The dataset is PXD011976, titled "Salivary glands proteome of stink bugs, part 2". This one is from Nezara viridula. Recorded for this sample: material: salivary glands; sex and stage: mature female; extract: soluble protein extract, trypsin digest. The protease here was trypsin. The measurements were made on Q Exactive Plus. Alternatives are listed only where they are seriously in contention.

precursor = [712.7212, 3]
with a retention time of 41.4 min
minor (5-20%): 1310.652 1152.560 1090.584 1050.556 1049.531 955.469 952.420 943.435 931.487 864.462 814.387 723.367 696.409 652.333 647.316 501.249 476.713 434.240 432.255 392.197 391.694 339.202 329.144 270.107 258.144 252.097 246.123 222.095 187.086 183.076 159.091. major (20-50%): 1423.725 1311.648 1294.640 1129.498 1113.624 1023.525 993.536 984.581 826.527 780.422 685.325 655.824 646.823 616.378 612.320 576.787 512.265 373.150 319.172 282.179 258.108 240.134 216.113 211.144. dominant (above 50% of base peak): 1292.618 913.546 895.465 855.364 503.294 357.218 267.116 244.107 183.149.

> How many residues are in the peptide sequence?
A total of 20 residues.

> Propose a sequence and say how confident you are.
1. GWEKPSPIQEASIPIALSGR, 99%

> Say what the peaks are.
- Imm-W, 159.091
- int. PI-CO, 183.149
- int. PI, 211.144
- a2, 216.113
- int. EK-H2O, 240.134
- b2, 244.107
- int. QE, 258.108
- int. EK, 258.144
- int. PIA, 282.179
- y3, 319.172
- int. QEA, 329.144
- int. PIQ, 339.202
- y7++, 357.218
- b3, 373.150
- b7++, 391.694
- y4, 432.255
- b4, 501.249
- y5, 503.294
- b9++, 512.265
- b10++, 576.787
- y6, 616.378
- int. PSPIQE, 652.333
- b12++, 655.824
- b6, 685.325
- y7-NH3, 696.409
- b8, 895.465
- y9, 913.546
- y10, 984.581
- b9, 1023.525
- y11, 1113.624
- b10, 1152.560
- b12-H2O, 1292.618
- b13, 1423.725

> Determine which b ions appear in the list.
b2, b3, b4, b6, b7, b8, b9, b10, b12 and b13.

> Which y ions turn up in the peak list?
y3, y4, y5, y6, y7, y9, y10 and y11.